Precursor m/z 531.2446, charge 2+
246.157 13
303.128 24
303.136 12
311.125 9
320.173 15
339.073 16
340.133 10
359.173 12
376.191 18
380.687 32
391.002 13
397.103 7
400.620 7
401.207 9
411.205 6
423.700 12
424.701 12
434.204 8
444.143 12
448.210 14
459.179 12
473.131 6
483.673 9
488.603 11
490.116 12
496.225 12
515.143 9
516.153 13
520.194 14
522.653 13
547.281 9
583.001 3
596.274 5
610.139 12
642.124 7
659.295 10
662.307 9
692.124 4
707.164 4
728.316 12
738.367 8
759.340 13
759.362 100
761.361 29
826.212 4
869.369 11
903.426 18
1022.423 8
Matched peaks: 303.128 b4, 423.700 y8(2+), 448.210 y4, 547.281 y5, 662.307 y6, 759.362 y7, 869.369 b10-H2O
Top hit: ASGSPDVSADR
Conf.: 99%
Modifications: none; Chemical formula: C41H68N14O19; Precursor error: -3.6 ppm; Matched intensity: 28%; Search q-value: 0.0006; Protein: TonB-dependent outer membrane receptor (CCNA_01034, A0A0H3C8G9); Protein positions: 695-705; Organism: Caulobacter vibrioides; Measured neutral mass: 1060.475 Da; Cleavage: one end was not made by the enzyme; Stretches of unproven order: A1-G3, S8-R11

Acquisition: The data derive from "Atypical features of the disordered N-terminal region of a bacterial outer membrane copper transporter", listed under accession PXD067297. The sample was obtained from Caulobacter vibrioides NA1000. Digestion: trypsin. Analysis was carried out on timsTOF Pro.